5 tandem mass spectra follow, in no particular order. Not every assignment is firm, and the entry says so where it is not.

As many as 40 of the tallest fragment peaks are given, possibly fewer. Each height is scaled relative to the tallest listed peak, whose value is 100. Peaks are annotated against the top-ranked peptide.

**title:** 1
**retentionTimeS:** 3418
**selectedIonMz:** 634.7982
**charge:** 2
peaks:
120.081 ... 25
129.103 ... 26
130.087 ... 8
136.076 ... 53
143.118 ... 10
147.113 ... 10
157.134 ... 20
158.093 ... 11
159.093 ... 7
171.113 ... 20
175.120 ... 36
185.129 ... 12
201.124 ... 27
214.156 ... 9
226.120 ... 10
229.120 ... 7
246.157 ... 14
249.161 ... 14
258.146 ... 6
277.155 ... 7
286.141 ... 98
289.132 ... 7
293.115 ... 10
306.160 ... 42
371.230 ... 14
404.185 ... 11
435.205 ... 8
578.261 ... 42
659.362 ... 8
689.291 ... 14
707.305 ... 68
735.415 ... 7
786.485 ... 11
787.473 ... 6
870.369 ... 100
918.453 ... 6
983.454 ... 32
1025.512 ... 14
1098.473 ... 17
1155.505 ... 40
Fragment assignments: 175.12 [y1]; 306.16 [y2]; 435.21 [y3]; 578.26 [y4]; 707.31 [y5]; 870.37 [y6]; 983.45 [y7]; 1098.47 [y8]; 1155.51 [y9]; 171.11 [b2]; 286.14 [b3]; 158.09 [y1-NH3]; 289.13 [y2-NH3]; 689.29 [y5-H2O]; 143.12 [a2]; 258.15 [a3]; 201.12 [int DL-CO]; 229.12 [int DL]; 249.16 [int LY-CO]; 277.16 [int LY]; 293.12 [int YE]; 136.08 [imm. Y]
Best hit: LGDLYEE[Methyl]EMR
Confidence: 0.80
Other contenders: LGDLYEEE[Methyl]MR (0.05)
Positional isomers that this scan does not fully resolve.

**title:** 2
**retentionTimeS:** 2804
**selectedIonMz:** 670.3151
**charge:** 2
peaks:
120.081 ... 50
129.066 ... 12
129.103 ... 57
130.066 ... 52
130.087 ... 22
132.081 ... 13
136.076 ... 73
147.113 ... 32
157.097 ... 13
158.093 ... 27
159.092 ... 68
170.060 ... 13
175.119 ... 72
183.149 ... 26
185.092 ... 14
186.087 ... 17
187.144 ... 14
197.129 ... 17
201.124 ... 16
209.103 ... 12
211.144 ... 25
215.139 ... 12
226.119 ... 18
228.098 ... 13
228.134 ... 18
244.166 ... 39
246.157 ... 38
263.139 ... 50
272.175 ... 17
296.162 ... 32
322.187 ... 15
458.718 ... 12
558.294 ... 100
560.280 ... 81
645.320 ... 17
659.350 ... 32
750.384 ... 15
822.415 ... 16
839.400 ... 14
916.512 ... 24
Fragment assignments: 147.11 [y1]; 244.17 [y2]; 645.32 [y6]; 839.40 [y8]; 129.10 [y1-H2O]; 130.09 [y1-NH3]; 159.09 [imm. W]
Best hit: WAGWGHASENPK
Confidence: 0.80
Other contenders: none

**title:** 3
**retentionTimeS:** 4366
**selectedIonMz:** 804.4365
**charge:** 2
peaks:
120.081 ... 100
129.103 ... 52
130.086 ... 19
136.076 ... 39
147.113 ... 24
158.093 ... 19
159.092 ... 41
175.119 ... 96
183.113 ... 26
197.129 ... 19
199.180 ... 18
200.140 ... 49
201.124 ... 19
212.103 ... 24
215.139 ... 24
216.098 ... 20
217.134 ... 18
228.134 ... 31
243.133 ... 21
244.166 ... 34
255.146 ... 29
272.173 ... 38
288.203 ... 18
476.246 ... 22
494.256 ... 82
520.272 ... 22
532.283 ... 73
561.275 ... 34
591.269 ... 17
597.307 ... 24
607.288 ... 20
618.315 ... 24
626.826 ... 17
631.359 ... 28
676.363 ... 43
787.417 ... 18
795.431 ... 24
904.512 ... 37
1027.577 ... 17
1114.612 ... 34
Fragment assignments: no ion series assigned
Best hit: unassigned

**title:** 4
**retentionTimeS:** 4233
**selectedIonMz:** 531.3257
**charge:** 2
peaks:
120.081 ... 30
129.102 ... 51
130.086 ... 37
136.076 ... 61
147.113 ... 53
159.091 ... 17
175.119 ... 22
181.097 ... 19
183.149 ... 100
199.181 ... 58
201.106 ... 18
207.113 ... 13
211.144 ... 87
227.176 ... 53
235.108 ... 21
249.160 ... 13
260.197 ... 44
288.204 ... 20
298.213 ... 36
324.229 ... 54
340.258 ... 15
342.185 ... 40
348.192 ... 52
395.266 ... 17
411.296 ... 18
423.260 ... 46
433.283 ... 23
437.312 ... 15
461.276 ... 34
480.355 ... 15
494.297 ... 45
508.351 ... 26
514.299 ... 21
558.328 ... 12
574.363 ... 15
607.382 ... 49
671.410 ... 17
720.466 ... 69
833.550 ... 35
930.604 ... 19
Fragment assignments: 147.11 [y1]; 260.20 [y2]; 423.26 [y3]; 494.30 [y4]; 607.38 [y5]; 720.47 [y6]; 833.55 [y7]; 930.60 [y8]; 342.19 [b3]; 129.10 [y1-H2O]; 130.09 [y1-NH3]; 201.11 [a2]; 298.21 [int LLA]; 324.23 [int PLL]; 340.26 [int LLL]; 348.19 [int LAY]; 411.30 [int LLLA]; 437.31 [int PLLL]; 461.28 [int LLAY]; 508.35 [int PLLLA]; 671.41 [int PLLLAY]; 136.08 [imm. Y]
Best hit: MPLLLAYLK
Confidence: 0.99
Other contenders: none

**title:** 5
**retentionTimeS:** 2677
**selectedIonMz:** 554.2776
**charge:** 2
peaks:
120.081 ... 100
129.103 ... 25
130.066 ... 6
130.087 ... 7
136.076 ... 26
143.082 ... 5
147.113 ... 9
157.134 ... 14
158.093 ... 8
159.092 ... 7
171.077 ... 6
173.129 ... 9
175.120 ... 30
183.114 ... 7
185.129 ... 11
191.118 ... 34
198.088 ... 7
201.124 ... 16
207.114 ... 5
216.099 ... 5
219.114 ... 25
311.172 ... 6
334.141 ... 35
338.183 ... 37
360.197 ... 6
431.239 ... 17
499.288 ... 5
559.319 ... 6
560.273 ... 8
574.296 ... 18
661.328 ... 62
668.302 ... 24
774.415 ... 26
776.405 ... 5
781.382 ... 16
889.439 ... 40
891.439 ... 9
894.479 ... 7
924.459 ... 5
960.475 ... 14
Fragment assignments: 175.12 [y1]; 360.20 [y3]; 431.24 [y4]; 574.30 [y5]; 661.33 [y6]; 774.42 [y7]; 889.44 [y8]; 960.48 [y9]; 219.11 [b2]; 334.14 [b3]; 158.09 [y1-NH3]; 191.12 [a2]; 143.08 [int AA]; 173.13 [int LS-CO]; 183.11 [int LS-H2O]; 201.12 [int LS]; 120.08 [imm. F]
Best hit: FADLSE[Methyl]AANR
Confidence: 0.90
Other contenders: none

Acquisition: Material from Homo sapiens was analysed. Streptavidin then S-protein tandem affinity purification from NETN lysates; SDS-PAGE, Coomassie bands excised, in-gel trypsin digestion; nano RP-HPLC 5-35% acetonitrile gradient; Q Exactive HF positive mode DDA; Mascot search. Proteolysis was carried out with trypsin. Note that the data were acquired on Q Exactive HF with HCD fragmentation.